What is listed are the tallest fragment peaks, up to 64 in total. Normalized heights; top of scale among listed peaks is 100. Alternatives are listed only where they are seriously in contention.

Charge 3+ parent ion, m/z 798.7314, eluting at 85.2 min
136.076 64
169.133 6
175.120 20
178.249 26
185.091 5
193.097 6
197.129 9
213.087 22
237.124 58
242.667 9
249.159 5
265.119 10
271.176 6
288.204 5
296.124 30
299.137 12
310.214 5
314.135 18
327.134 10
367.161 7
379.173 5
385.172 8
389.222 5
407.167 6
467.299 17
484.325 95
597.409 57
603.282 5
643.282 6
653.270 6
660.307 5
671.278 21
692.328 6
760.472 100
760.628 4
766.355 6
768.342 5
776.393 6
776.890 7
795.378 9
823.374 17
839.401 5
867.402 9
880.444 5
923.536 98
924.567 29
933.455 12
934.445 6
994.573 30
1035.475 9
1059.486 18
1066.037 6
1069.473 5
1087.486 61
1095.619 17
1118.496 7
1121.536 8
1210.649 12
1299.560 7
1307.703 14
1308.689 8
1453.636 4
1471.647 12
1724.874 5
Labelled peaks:
175.120 → y1 +R
288.204 → y2 +I
484.325 → y4 +PV
242.667 → y4++
597.409 → y5 +L
760.472 → y6 +Y
923.536 → y7 +Y
994.573 → y8 +A
1095.619 → y9 +T
1210.649 → y10 +D
1307.703 → y11 +P
265.119 → b2 +TY
671.278 → b6
867.402 → b8 +PV
1087.486 → b10 +GY
1299.560 → b12 +PD
1471.647 → b14 +TA
271.176 → y2-NH3
467.299 → y4-NH3
653.270 → b6-H2O
1069.473 → b10-H2O
1453.636 → b14-H2O
237.124 → a2
643.282 → a6
839.401 → a8
1059.486 → a10
169.133 → PV-CO internal
185.091 → PD-CO internal
197.129 → PV internal
213.087 → PD internal
296.124 → PDT-H2O internal
299.137 → YY-CO internal
310.214 → LPV internal
314.135 → PDT internal
327.134 → YY internal
385.172 → PDTA internal
407.167 → GPDH internal
136.076 → imm Y
First choice: TYGPDHPVGYPDTAYYLPVIR (firm)
Mods: none
Calculated mass: 2393.1692 Da
Error: +1.3 ppm
Matched intensity: 80%
Backbone bonds with an ion: 13 of 20
Neutral mass: 2393.172 Da

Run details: Sample from Moorella thermoacetica ATCC 39073. Sample details: strain: ATCC 39073. Digest: trypsin. Precursors were fragmented using HCD; instrument: Orbitrap Fusion Lumos.